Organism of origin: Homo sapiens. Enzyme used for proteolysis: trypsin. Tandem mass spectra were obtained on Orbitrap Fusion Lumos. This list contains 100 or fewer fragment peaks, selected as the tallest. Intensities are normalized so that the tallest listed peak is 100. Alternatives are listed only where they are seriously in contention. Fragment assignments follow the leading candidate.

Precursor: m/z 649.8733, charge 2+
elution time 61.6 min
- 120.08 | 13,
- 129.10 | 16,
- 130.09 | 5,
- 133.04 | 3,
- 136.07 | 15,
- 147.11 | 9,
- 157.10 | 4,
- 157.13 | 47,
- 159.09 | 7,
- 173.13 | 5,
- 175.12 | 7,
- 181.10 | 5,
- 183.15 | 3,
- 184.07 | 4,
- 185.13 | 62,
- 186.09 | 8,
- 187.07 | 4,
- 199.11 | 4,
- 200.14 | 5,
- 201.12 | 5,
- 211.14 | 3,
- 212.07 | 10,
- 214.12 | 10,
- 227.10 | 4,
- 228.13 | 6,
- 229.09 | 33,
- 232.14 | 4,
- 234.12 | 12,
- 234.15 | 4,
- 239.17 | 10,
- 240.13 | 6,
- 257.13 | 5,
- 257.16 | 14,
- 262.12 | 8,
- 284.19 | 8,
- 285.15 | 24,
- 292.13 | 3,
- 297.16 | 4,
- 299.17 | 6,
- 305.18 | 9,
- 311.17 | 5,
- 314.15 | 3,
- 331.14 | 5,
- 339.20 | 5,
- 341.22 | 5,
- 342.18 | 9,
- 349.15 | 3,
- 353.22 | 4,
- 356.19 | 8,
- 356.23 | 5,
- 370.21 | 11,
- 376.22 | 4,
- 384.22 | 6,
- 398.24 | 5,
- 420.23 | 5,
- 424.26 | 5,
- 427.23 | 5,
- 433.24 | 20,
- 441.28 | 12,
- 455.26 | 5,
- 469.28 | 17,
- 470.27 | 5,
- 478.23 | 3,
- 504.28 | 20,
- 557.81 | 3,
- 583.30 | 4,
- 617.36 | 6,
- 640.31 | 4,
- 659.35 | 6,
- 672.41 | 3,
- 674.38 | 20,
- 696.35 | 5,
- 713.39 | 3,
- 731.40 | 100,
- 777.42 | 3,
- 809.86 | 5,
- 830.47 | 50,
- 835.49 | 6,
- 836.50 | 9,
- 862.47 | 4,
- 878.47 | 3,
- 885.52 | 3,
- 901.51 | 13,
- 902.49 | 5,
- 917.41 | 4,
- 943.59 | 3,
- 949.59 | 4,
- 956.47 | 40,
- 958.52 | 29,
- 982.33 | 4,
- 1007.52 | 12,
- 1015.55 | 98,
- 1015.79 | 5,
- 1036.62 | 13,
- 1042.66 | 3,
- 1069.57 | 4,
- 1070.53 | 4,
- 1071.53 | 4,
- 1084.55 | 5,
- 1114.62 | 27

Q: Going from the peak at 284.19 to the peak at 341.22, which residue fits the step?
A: Gap: 57.03 | Match: glycine (G) | Residue mass: 57.02

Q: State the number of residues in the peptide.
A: 16 residues long.

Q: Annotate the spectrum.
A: y1 +K 147.11; y2 +S 234.15; y3 +A 305.18; y4 +A 376.22; y5 +G 433.24; y6 +A 504.28; y7 +L 617.36; y8 +G 674.38; y9 +G 731.40; y10 +V 830.47; y11 +A 901.51; y12 +G 958.52; y13 +G 1015.55; y14 +V 1114.62; y14^2 557.81; b2 +AL 185.13; b3 +V 284.19; b4 +G 341.22; b5 +G 398.24; b6 +A 469.28; y1-H2O 129.10; y1-NH3 130.09; y9-H2O 713.39; a2 157.13; a6 441.28; internal VG 157.10; internal GGA 186.09; internal VGG 214.12; internal GAV 228.13; internal VGGA 285.15; internal GGLA 299.17

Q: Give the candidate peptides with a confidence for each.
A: ALVGGAVGGLAGAASK [0.99]